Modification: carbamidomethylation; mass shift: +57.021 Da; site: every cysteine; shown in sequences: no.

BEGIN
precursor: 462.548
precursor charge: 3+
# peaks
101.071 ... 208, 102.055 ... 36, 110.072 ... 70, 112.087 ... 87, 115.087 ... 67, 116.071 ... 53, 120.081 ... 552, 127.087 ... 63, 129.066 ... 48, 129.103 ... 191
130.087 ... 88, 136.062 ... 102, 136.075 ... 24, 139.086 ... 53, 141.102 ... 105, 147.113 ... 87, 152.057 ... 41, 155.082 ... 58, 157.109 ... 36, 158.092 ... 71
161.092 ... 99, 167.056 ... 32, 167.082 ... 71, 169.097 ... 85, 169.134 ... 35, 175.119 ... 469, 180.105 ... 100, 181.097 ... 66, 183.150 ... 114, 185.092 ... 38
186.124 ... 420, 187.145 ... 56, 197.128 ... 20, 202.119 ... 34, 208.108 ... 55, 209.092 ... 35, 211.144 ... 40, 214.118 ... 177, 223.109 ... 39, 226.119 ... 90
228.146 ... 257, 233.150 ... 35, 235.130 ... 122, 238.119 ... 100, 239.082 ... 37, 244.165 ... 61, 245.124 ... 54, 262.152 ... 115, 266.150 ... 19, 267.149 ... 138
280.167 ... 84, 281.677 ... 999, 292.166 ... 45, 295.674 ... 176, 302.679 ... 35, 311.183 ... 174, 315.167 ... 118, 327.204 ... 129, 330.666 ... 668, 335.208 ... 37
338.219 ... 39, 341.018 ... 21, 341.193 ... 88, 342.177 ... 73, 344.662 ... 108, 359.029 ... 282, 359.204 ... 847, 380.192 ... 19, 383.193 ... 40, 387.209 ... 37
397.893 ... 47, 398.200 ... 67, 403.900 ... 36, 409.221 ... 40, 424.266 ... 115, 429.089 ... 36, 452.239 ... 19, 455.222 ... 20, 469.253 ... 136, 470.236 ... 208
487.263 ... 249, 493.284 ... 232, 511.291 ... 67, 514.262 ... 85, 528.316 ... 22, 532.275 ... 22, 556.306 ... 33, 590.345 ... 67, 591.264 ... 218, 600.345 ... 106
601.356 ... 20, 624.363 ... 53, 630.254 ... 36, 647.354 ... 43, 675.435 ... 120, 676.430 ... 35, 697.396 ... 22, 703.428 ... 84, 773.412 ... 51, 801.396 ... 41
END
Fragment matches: {"y1": 175.119, "y2": 262.152, "y3": 359.204, "y3^2+": 180.105, "y4": 487.263, "y5": 600.345, "y6": 697.396, "b2": 228.146, "y1-H2O": 157.109, "y1-NH3": 158.092, "y2-NH3": 245.124, "y3-H2O": 341.193, "y3-NH3": 342.177, "y4-H2O": 469.253, "y4-NH3": 470.236, "y4-H2O^2+": 235.130, "y5-NH3^2+": 292.166, "b3-H3PO4": 311.183, "b4-H3PO4": 424.266, "b5-H3PO4": 591.264, "b6-H3PO4^2+": 344.662, "b7-H3PO4": 801.396, "Imm-Q": 101.071, "Imm-R-NH3": 112.087}
Candidate sequences:
1) RAT[Phospho]LS[Phospho]PLQPSR (0.99)
Modified residues: phosphorylation on T3 and phosphorylation on S5
Elemental formula: C52H94N18O22P2
Intensity explained: 35%
Cleavages seen: 7 of 10
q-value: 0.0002
Protein match: CDP-2-and HDA-1 associating protein (chap, Q1K551)
Taxon: Neurospora crassa

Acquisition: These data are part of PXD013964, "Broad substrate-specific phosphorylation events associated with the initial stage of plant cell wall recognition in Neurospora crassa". In terms of species, the sample is from Neurospora crassa. The sample: strain: FGSC 2489; genotype: wild type; medium: Vogel's salts, pre-grown on 2% sucrose; treatment: D-xylose; dose: 2 mM; time: 2 minute; extract: IMAC phosphopeptide enrichment. The peptides come from proteins digested with trypsin. The instrument was Q Exactive.